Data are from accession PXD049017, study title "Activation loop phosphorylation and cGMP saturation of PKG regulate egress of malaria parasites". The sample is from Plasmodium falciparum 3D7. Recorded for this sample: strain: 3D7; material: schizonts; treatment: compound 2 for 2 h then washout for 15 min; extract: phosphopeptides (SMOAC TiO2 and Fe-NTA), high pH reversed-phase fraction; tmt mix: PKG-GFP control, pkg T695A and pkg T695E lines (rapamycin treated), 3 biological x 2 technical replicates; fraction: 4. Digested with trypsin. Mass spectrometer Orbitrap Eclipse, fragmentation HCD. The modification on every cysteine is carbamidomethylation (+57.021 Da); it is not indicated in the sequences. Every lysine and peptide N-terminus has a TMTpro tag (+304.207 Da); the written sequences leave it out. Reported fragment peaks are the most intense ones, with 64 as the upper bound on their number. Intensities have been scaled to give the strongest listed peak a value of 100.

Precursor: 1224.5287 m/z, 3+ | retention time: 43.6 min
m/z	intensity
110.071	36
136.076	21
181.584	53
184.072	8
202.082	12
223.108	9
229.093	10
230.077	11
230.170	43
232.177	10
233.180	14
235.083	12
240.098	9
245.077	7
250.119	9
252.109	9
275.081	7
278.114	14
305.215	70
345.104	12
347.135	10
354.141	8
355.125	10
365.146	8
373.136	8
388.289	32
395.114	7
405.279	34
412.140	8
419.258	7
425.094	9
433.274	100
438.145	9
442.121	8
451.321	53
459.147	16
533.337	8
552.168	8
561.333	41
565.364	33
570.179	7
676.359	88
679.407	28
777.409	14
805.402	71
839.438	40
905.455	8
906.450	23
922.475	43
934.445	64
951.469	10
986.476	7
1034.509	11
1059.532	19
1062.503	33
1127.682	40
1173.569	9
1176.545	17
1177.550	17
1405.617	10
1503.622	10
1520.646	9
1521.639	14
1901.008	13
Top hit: QQDEEQNNDDINSYNYCNHM[Oxidation]CNNK, 0.99
PTMs: oxidation on M20 | Share of listed intensity explained: 78% | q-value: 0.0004 | Source protein: Insulinase, putative (PF3D7_1118300, Q8III5) | Precursor neutral mass: 3670.564 Da
Fragment matches: {"b_1": 433.274, "b_3": 676.359, "b_4": 805.402, "whole tag": 305.215, "b_5": 934.445, "y_1": 451.321, "y_5-CH4SO": 922.475, "b_2": 561.333, "y_4": 839.438, "Imm-H": 110.071, "a_1": 405.279, "b_6": 1062.503, "y_2": 565.364, "y_3": 679.407, "a_5": 906.450, "Imm-Y": 136.076, "y_6-CH4SO": 1059.532, "b_7 isotope": 1177.550, "b_7": 1176.545, "NNDD internal": 459.147, "b_10 isotope": 1521.639, "YN internal": 278.114, "a_4": 777.409, "NS internal": 202.082, "NDD internal": 345.104, "ND internal": 230.077, "a_6": 1034.509, "b_10-NH3": 1503.622, "NSY-H2O internal": 347.135, "NN internal": 229.093, "QDE-H2O internal": 355.125, "b_9": 1405.617, "NYC internal": 438.145, "b_10": 1520.646, "NH internal": 252.109, "YN-CO internal": 250.119, "CNH internal": 412.140, "NSY internal": 365.146, "a_2": 533.337, "QDE internal": 373.136, "NS-H2O internal": 184.072, "CN internal": 275.081, "DE internal": 245.077, "y_5": 986.476}